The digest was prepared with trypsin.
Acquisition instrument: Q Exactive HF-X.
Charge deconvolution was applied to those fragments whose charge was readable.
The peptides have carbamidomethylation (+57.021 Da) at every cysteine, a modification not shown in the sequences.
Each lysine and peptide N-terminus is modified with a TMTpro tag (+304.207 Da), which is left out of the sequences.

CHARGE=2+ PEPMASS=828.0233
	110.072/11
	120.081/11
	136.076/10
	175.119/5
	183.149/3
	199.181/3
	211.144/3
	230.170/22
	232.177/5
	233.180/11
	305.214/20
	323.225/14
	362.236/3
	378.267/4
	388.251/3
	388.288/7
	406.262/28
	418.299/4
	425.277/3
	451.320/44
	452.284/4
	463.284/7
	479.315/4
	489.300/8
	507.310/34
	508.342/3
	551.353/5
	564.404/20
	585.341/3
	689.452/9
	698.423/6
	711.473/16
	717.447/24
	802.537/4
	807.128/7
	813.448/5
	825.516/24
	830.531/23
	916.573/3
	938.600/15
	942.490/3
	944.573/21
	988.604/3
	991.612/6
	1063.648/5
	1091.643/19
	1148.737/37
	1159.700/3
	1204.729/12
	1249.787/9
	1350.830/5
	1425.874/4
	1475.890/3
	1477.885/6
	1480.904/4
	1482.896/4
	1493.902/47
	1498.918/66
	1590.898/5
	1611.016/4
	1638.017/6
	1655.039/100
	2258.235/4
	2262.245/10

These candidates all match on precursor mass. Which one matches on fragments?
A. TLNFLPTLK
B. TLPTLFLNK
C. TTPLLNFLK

Choose C, TTPLLNFLK. b and y ions matched to peaks: 6 for A, 8 for B and 14 for C.

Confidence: firm, 99%
Fragment ions: y1 = 451.320, y2 = 564.404, y3 = 711.473, y4 = 825.516, y5 = 938.600, y7 = 1148.737, y8 = 1249.787, b1 = 406.262, b2 = 507.310, b4 = 717.447, b5 = 830.531, b6 = 944.573, b7 = 1091.643, b8 = 1204.729, b2-H2O = 489.300, a1 = 378.267, a2 = 479.315, a4 = 689.452, a5 = 802.537, a7 = 1063.648, parent = 1655.039, PL-CO internal = 183.149, PL internal = 211.144, TPLL internal = 425.277, PLLNF internal = 585.341, PLLNFL internal = 698.423, Imm-F = 120.081, cleaved tag = 305.214